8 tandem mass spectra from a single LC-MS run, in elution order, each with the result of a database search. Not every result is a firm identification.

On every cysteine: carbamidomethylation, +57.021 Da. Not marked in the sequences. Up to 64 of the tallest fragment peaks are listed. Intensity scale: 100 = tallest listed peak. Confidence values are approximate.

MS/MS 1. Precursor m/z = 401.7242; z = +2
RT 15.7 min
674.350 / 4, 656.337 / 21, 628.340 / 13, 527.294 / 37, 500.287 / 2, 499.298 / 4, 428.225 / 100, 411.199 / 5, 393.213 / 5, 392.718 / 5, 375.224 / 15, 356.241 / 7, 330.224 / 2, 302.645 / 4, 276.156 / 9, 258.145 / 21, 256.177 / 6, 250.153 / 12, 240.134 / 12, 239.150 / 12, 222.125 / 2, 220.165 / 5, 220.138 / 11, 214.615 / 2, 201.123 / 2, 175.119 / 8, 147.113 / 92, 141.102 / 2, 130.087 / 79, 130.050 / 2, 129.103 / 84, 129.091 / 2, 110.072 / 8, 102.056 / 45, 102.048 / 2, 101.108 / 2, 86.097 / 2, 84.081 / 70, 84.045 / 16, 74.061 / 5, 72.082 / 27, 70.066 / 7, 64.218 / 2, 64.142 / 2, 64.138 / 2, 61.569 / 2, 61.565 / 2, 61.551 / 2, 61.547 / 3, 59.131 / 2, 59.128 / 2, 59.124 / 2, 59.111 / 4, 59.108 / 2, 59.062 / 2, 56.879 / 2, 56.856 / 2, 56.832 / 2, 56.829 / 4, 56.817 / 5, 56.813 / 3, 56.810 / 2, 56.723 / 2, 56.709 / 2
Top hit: VRGDVEK
How sure: probable
Residues whose order the peaks leave open: V1-R2, G3-D4
What each peak is:
674.350 / 4 unknown, 656.337 / 21 b6, 628.340 / 13 a6, 527.294 / 37 b5, 500.287 / 2 unknown, 499.298 / 4 a5, 428.225 / 100 b4, 411.199 / 5 b4-NH3, 393.213 / 5 precursor-NH3^2, 392.718 / 5 precursor-H2O^2, 375.224 / 15 y3, 356.241 / 7 unknown, 330.224 / 2 unknown, 302.645 / 4 unknown, 276.156 / 9 y2, 258.145 / 21 y2-H2O, 256.177 / 6 b2, 250.153 / 12 unknown, 240.134 / 12 unknown, 239.150 / 12 b2-NH3, 222.125 / 2 unknown, 220.165 / 5 unknown, 220.138 / 11 unknown, 214.615 / 2 b4^2, 201.123 / 2 unknown, 175.119 / 8 unknown, 147.113 / 92 y1, 141.102 / 2 unknown, 130.087 / 79 y1-NH3, 130.050 / 2 unknown, 129.103 / 84 y1-H2O, 129.091 / 2 unknown, 110.072 / 8 unknown, 102.056 / 45 imm. E, 102.048 / 2 unknown, 101.108 / 2 imm. K, 86.097 / 2 unknown, 84.081 / 70 imm. K-NH3, 84.045 / 16 imm. E-H2O, 74.061 / 5 unknown, 72.082 / 27 imm. V, 70.066 / 7 unknown, 64.218 / 2 unknown, 64.142 / 2 unknown, 64.138 / 2 unknown, 61.569 / 2 unknown, 61.565 / 2 unknown, 61.551 / 2 unknown, 61.547 / 3 unknown, 59.131 / 2 unknown, 59.128 / 2 unknown, 59.124 / 2 unknown, 59.111 / 4 unknown, 59.108 / 2 unknown, 59.062 / 2 unknown, 56.879 / 2 unknown, 56.856 / 2 unknown, 56.832 / 2 unknown, 56.829 / 4 unknown, 56.817 / 5 unknown, 56.813 / 3 unknown, 56.810 / 2 unknown, 56.723 / 2 unknown, 56.709 / 2 unknown

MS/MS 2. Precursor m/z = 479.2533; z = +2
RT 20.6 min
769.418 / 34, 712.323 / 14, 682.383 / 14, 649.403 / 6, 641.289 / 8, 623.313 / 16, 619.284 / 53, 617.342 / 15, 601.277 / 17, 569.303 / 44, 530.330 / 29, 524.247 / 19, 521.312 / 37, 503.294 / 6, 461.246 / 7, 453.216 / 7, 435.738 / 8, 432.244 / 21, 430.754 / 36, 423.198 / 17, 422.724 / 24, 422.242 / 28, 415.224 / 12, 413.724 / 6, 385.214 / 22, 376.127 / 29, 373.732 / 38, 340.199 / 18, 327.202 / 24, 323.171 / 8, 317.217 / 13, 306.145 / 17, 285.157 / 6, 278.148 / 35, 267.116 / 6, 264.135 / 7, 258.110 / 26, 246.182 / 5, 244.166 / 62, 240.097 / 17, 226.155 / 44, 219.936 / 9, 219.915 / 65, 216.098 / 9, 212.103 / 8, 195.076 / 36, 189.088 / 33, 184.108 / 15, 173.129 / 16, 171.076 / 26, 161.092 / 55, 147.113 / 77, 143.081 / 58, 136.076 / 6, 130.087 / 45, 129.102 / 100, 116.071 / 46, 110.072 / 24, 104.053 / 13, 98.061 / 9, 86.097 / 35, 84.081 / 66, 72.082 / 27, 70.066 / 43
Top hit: STSLHDAVK
How sure: confident
Residues whose order the peaks leave open: none
What each peak is:
769.418 / 34 y7, 712.323 / 14 b7, 682.383 / 14 y6, 649.403 / 6 unknown, 641.289 / 8 b6, 623.313 / 16 unknown, 619.284 / 53 unknown, 617.342 / 15 unknown, 601.277 / 17 unknown, 569.303 / 44 y5, 530.330 / 29 unknown, 524.247 / 19 unknown, 521.312 / 37 unknown, 503.294 / 6 unknown, 461.246 / 7 unknown, 453.216 / 7 unknown, 435.738 / 8 y8^2, 432.244 / 21 y4, 430.754 / 36 unknown, 423.198 / 17 int HDAV, 422.724 / 24 unknown, 422.242 / 28 unknown, 415.224 / 12 y4-NH3, 413.724 / 6 unknown, 385.214 / 22 y7^2, 376.127 / 29 unknown, 373.732 / 38 unknown, 340.199 / 18 unknown, 327.202 / 24 unknown, 323.171 / 8 unknown, 317.217 / 13 y3, 306.145 / 17 unknown, 285.157 / 6 y5^2, 278.148 / 35 unknown, 267.116 / 6 unknown, 264.135 / 7 unknown, 258.110 / 26 b3-H2O, 246.182 / 5 y2, 244.166 / 62 unknown, 240.097 / 17 unknown, 226.155 / 44 unknown, 219.936 / 9 unknown, 219.915 / 65 unknown, 216.098 / 9 unknown, 212.103 / 8 unknown, 195.076 / 36 unknown, 189.088 / 33 b2, 184.108 / 15 unknown, 173.129 / 16 unknown, 171.076 / 26 b2-H2O, 161.092 / 55 a2, 147.113 / 77 y1, 143.081 / 58 unknown, 136.076 / 6 unknown, 130.087 / 45 y1-NH3, 129.102 / 100 y1-H2O, 116.071 / 46 unknown, 110.072 / 24 imm. H, 104.053 / 13 unknown, 98.061 / 9 unknown, 86.097 / 35 imm. L/I, 84.081 / 66 imm. K-NH3, 72.082 / 27 imm. V, 70.066 / 43 unknown

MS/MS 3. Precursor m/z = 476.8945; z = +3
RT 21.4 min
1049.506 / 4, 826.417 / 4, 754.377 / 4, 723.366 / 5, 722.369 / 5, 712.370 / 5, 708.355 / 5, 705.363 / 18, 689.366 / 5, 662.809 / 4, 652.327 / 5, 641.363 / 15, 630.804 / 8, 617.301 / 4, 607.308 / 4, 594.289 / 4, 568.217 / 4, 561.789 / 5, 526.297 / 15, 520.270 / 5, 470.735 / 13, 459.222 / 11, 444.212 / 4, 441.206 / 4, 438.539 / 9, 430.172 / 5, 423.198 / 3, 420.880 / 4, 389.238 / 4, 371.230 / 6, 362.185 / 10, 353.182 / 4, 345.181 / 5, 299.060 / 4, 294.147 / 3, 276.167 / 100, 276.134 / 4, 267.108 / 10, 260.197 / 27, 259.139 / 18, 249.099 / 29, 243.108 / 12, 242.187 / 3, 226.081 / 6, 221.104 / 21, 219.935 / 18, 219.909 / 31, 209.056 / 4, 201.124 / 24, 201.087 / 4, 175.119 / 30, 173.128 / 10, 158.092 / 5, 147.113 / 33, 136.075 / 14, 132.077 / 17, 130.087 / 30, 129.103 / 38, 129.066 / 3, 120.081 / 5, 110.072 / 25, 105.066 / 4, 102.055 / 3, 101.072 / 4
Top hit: NQM[Oxidation]VNHYHEIK
How sure: confident
Residues whose order the peaks leave open: N1-Q2
What each peak is:
1049.506 / 4 unknown, 826.417 / 4 y6, 754.377 / 4 unknown, 723.366 / 5 unknown, 722.369 / 5 unknown, 712.370 / 5 unknown, 708.355 / 5 unknown, 705.363 / 18 unknown, 689.366 / 5 y5, 662.809 / 4 unknown, 652.327 / 5 unknown, 641.363 / 15 unknown, 630.804 / 8 unknown, 617.301 / 4 unknown, 607.308 / 4 unknown, 594.289 / 4 unknown, 568.217 / 4 unknown, 561.789 / 5 unknown, 526.297 / 15 y4, 520.270 / 5 y8^2, 470.735 / 13 y7^2, 459.222 / 11 unknown, 444.212 / 4 unknown, 441.206 / 4 unknown, 438.539 / 9 unknown, 430.172 / 5 int YHE, 423.198 / 3 unknown, 420.880 / 4 unknown, 389.238 / 4 y3, 371.230 / 6 y3-H2O, 362.185 / 10 unknown, 353.182 / 4 unknown, 345.181 / 5 y5^2, 299.060 / 4 unknown, 294.147 / 3 unknown, 276.167 / 100 unknown, 276.134 / 4 unknown, 267.108 / 10 unknown, 260.197 / 27 y2, 259.139 / 18 unknown, 249.099 / 29 unknown, 243.108 / 12 b2, 242.187 / 3 y2-H2O, 226.081 / 6 b2-NH3, 221.104 / 21 unknown, 219.935 / 18 unknown, 219.909 / 31 unknown, 209.056 / 4 unknown, 201.124 / 24 unknown, 201.087 / 4 unknown, 175.119 / 30 unknown, 173.128 / 10 unknown, 158.092 / 5 unknown, 147.113 / 33 y1, 136.075 / 14 imm. Y, 132.077 / 17 unknown, 130.087 / 30 y1-NH3, 129.103 / 38 y1-H2O, 129.066 / 3 unknown, 120.081 / 5 unknown, 110.072 / 25 imm. H, 105.066 / 4 unknown, 102.055 / 3 imm. E, 101.072 / 4 imm. Q

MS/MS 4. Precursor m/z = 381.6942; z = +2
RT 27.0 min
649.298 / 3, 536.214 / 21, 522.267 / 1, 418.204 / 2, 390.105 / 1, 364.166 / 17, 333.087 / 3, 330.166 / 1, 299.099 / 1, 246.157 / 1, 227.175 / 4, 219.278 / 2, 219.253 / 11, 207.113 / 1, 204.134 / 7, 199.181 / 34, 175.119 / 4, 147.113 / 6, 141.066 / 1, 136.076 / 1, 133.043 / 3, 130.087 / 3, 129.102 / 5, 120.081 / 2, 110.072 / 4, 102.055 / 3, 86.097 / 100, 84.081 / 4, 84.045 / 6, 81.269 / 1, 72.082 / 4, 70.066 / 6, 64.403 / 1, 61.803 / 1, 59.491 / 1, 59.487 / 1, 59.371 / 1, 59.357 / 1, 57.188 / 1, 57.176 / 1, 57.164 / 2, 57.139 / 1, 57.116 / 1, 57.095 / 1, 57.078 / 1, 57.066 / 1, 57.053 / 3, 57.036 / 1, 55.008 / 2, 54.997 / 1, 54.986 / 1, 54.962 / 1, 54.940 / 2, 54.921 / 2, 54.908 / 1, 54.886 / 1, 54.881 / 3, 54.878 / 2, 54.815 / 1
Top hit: LLGDCGK
How sure: confident
Residues whose order the peaks leave open: G3-D4
What each peak is:
649.298 / 3 y6, 536.214 / 21 y5, 522.267 / 1 unknown, 418.204 / 2 unknown, 390.105 / 1 int GDCG, 364.166 / 17 y3, 333.087 / 3 int GDC, 330.166 / 1 unknown, 299.099 / 1 unknown, 246.157 / 1 unknown, 227.175 / 4 b2, 219.278 / 2 unknown, 219.253 / 11 unknown, 207.113 / 1 unknown, 204.134 / 7 y2, 199.181 / 34 a2, 175.119 / 4 unknown, 147.113 / 6 y1, 141.066 / 1 unknown, 136.076 / 1 unknown, 133.043 / 3 imm. C(cam), 130.087 / 3 y1-NH3, 129.102 / 5 y1-H2O, 120.081 / 2 unknown, 110.072 / 4 unknown, 102.055 / 3 unknown, 86.097 / 100 imm. L/I, 84.081 / 4 imm. K-NH3, 84.045 / 6 unknown, 81.269 / 1 unknown, 72.082 / 4 unknown, 70.066 / 6 unknown, 64.403 / 1 unknown, 61.803 / 1 unknown, 59.491 / 1 unknown, 59.487 / 1 unknown, 59.371 / 1 unknown, 59.357 / 1 unknown, 57.188 / 1 unknown, 57.176 / 1 unknown, 57.164 / 2 unknown, 57.139 / 1 unknown, 57.116 / 1 unknown, 57.095 / 1 unknown, 57.078 / 1 unknown, 57.066 / 1 unknown, 57.053 / 3 unknown, 57.036 / 1 unknown, 55.008 / 2 unknown, 54.997 / 1 unknown, 54.986 / 1 unknown, 54.962 / 1 unknown, 54.940 / 2 unknown, 54.921 / 2 unknown, 54.908 / 1 unknown, 54.886 / 1 unknown, 54.881 / 3 unknown, 54.878 / 2 unknown, 54.815 / 1 unknown

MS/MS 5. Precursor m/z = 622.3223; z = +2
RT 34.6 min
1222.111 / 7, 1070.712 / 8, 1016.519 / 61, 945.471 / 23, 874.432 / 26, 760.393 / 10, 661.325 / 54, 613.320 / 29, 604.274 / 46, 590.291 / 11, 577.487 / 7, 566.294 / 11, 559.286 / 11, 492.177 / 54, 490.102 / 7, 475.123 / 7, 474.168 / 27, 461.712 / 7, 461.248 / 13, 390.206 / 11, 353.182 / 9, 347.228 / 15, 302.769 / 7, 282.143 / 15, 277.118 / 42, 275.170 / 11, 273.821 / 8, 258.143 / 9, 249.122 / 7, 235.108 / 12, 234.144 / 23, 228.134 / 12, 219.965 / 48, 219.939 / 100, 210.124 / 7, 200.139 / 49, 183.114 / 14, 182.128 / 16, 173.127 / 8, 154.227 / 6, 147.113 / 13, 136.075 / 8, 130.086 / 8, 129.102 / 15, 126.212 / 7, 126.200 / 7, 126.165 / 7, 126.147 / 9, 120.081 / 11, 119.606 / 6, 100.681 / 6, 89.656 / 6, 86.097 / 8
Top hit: QVAANVAEASQR
How sure: confident
Residues whose order the peaks leave open: Q1-V2, S10-R12
What each peak is:
1222.111 / 7 unknown, 1070.712 / 8 unknown, 1016.519 / 61 y10, 945.471 / 23 y9, 874.432 / 26 y8, 760.393 / 10 y7, 661.325 / 54 y6, 613.320 / 29 precursor-H2O^2, 604.274 / 46 unknown, 590.291 / 11 y5, 577.487 / 7 unknown, 566.294 / 11 b6-NH3, 559.286 / 11 unknown, 492.177 / 54 unknown, 490.102 / 7 unknown, 475.123 / 7 unknown, 474.168 / 27 unknown, 461.712 / 7 unknown, 461.248 / 13 y4, 390.206 / 11 y3, 353.182 / 9 b4-NH3, 347.228 / 15 unknown, 302.769 / 7 unknown, 282.143 / 15 b3-NH3, 277.118 / 42 unknown, 275.170 / 11 unknown, 273.821 / 8 unknown, 258.143 / 9 unknown, 249.122 / 7 unknown, 235.108 / 12 unknown, 234.144 / 23 unknown, 228.134 / 12 b2, 219.965 / 48 unknown, 219.939 / 100 unknown, 210.124 / 7 b2-H2O, 200.139 / 49 a2, 183.114 / 14 unknown, 182.128 / 16 unknown, 173.127 / 8 unknown, 154.227 / 6 unknown, 147.113 / 13 unknown, 136.075 / 8 unknown, 130.086 / 8 unknown, 129.102 / 15 unknown, 126.212 / 7 unknown, 126.200 / 7 unknown, 126.165 / 7 unknown, 126.147 / 9 unknown, 120.081 / 11 unknown, 119.606 / 6 unknown, 100.681 / 6 unknown, 89.656 / 6 unknown, 86.097 / 8 unknown

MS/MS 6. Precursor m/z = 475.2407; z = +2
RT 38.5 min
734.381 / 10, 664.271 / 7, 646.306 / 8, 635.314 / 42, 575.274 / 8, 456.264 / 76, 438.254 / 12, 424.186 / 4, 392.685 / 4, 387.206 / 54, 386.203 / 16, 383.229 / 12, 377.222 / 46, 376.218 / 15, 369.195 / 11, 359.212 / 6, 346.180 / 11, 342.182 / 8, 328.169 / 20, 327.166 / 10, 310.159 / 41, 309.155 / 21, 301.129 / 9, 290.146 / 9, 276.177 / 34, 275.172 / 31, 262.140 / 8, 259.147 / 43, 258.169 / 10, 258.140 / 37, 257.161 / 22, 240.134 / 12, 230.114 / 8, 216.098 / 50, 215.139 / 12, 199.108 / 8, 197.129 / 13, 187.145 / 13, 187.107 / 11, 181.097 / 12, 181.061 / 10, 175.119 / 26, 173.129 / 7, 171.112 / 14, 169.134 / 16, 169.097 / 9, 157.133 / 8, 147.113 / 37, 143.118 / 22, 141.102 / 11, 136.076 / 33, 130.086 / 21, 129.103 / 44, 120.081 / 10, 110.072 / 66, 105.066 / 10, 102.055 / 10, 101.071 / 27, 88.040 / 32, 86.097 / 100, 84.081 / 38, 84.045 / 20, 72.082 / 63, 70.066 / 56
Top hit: SQVPESFR
How sure: possible
Lower-ranked matches: GLNGFEGQK - unlikely
What each peak is, assuming the first:
734.381 / 10 y6, 664.271 / 7 unknown, 646.306 / 8 unknown, 635.314 / 42 y5, 575.274 / 8 unknown, 456.264 / 76 unknown, 438.254 / 12 unknown, 424.186 / 4 unknown, 392.685 / 4 unknown, 387.206 / 54 unknown, 386.203 / 16 unknown, 383.229 / 12 unknown, 377.222 / 46 unknown, 376.218 / 15 unknown, 369.195 / 11 unknown, 359.212 / 6 unknown, 346.180 / 11 unknown, 342.182 / 8 unknown, 328.169 / 20 unknown, 327.166 / 10 unknown, 310.159 / 41 unknown, 309.155 / 21 y5-H2O^2, 301.129 / 9 unknown, 290.146 / 9 unknown, 276.177 / 34 unknown, 275.172 / 31 unknown, 262.140 / 8 unknown, 259.147 / 43 unknown, 258.169 / 10 unknown, 258.140 / 37 unknown, 257.161 / 22 unknown, 240.134 / 12 unknown, 230.114 / 8 unknown, 216.098 / 50 b2, 215.139 / 12 unknown, 199.108 / 8 unknown, 197.129 / 13 unknown, 187.145 / 13 unknown, 187.107 / 11 unknown, 181.097 / 12 unknown, 181.061 / 10 unknown, 175.119 / 26 y1, 173.129 / 7 unknown, 171.112 / 14 unknown, 169.134 / 16 unknown, 169.097 / 9 unknown, 157.133 / 8 unknown, 147.113 / 37 unknown, 143.118 / 22 unknown, 141.102 / 11 unknown, 136.076 / 33 unknown, 130.086 / 21 unknown, 129.103 / 44 unknown, 120.081 / 10 imm. F, 110.072 / 66 unknown, 105.066 / 10 unknown, 102.055 / 10 imm. E, 101.071 / 27 imm. Q, 88.040 / 32 unknown, 86.097 / 100 unknown, 84.081 / 38 unknown, 84.045 / 20 imm. E-H2O, 72.082 / 63 imm. V, 70.066 / 56 imm. P

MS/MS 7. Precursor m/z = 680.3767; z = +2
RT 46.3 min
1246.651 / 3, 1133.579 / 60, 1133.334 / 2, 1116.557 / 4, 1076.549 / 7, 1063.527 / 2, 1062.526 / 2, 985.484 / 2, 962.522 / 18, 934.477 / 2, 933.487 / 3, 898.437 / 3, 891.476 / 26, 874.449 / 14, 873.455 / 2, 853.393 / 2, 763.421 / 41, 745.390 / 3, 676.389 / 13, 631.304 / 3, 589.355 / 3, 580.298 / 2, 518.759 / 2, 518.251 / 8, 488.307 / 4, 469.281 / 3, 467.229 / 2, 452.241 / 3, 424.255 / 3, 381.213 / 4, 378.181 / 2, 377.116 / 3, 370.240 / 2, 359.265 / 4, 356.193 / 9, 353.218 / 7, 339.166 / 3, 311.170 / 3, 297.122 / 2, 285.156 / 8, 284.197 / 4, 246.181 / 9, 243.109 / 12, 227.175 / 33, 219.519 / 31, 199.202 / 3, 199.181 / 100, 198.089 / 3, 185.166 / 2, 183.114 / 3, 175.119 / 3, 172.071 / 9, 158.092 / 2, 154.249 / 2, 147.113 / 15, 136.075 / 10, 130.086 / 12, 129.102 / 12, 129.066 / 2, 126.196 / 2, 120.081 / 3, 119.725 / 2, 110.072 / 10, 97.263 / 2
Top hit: LLGNAQSSTELVK
How sure: confident
Residues whose order the peaks leave open: none
What each peak is:
1246.651 / 3 y12, 1133.579 / 60 y11, 1133.334 / 2 unknown, 1116.557 / 4 y11-NH3, 1076.549 / 7 y10, 1063.527 / 2 unknown, 1062.526 / 2 unknown, 985.484 / 2 unknown, 962.522 / 18 y9, 934.477 / 2 unknown, 933.487 / 3 unknown, 898.437 / 3 unknown, 891.476 / 26 y8, 874.449 / 14 y8-NH3, 873.455 / 2 unknown, 853.393 / 2 unknown, 763.421 / 41 y7, 745.390 / 3 unknown, 676.389 / 13 y6, 631.304 / 3 unknown, 589.355 / 3 y5, 580.298 / 2 unknown, 518.759 / 2 unknown, 518.251 / 8 unknown, 488.307 / 4 y4, 469.281 / 3 b5, 467.229 / 2 unknown, 452.241 / 3 unknown, 424.255 / 3 unknown, 381.213 / 4 b4-NH3, 378.181 / 2 unknown, 377.116 / 3 unknown, 370.240 / 2 unknown, 359.265 / 4 y3, 356.193 / 9 int LGNA, 353.218 / 7 unknown, 339.166 / 3 unknown, 311.170 / 3 unknown, 297.122 / 2 unknown, 285.156 / 8 int LGN, 284.197 / 4 b3, 246.181 / 9 y2, 243.109 / 12 int GNA, 227.175 / 33 b2, 219.519 / 31 unknown, 199.202 / 3 unknown, 199.181 / 100 a2, 198.089 / 3 unknown, 185.166 / 2 unknown, 183.114 / 3 unknown, 175.119 / 3 unknown, 172.071 / 9 int GN, 158.092 / 2 unknown, 154.249 / 2 unknown, 147.113 / 15 y1, 136.075 / 10 unknown, 130.086 / 12 y1-NH3, 129.102 / 12 y1-H2O, 129.066 / 2 unknown, 126.196 / 2 unknown, 120.081 / 3 unknown, 119.725 / 2 unknown, 110.072 / 10 unknown, 97.263 / 2 unknown

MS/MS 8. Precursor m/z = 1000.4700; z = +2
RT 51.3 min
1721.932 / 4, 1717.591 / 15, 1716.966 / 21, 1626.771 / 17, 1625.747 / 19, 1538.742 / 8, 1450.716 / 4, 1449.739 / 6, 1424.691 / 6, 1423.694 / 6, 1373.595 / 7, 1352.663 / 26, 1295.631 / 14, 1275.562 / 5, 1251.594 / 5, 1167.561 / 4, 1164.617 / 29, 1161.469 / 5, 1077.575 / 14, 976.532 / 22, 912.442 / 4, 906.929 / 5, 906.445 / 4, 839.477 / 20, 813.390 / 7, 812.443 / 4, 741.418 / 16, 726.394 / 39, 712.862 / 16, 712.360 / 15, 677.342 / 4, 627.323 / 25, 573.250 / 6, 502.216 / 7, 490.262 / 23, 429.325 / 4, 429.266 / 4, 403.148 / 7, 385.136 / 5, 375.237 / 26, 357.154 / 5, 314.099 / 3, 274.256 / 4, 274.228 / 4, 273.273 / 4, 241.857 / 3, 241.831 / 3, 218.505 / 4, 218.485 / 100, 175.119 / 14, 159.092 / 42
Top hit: STWSDAGMSTHIVHDVTR
How sure: confident
Residues whose order the peaks leave open: S1-T2, V16-T17
What each peak is:
1721.932 / 4 unknown, 1717.591 / 15 unknown, 1716.966 / 21 unknown, 1626.771 / 17 unknown, 1625.747 / 19 y15, 1538.742 / 8 y14, 1450.716 / 4 unknown, 1449.739 / 6 unknown, 1424.691 / 6 y13 13C, 1423.694 / 6 y13, 1373.595 / 7 b13, 1352.663 / 26 y12, 1295.631 / 14 y11, 1275.562 / 5 unknown, 1251.594 / 5 unknown, 1167.561 / 4 unknown, 1164.617 / 29 y10, 1161.469 / 5 b11, 1077.575 / 14 y9, 976.532 / 22 y8, 912.442 / 4 unknown, 906.929 / 5 unknown, 906.445 / 4 y16^2, 839.477 / 20 y7, 813.390 / 7 y15^2, 812.443 / 4 unknown, 741.418 / 16 unknown, 726.394 / 39 y6, 712.862 / 16 y13^2 13C, 712.360 / 15 y13^2, 677.342 / 4 unknown, 627.323 / 25 y5, 573.250 / 6 unknown, 502.216 / 7 unknown, 490.262 / 23 y4, 429.325 / 4 unknown, 429.266 / 4 unknown, 403.148 / 7 unknown, 385.136 / 5 unknown, 375.237 / 26 y3, 357.154 / 5 b3-H2O, 314.099 / 3 unknown, 274.256 / 4 unknown, 274.228 / 4 unknown, 273.273 / 4 unknown, 241.857 / 3 unknown, 241.831 / 3 unknown, 218.505 / 4 unknown, 218.485 / 100 unknown, 175.119 / 14 y1, 159.092 / 42 imm. W

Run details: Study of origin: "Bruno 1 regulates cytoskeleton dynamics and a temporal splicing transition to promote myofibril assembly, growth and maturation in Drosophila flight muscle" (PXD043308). The specimen is from Drosophila melanogaster. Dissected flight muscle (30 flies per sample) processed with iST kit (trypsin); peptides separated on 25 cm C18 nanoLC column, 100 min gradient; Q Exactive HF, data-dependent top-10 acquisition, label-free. Recorded for this sample: material: flight muscle. Proteolytic enzyme: trypsin. The mass spectrometer used was Q Exactive HF, with HCD as the fragmentation method.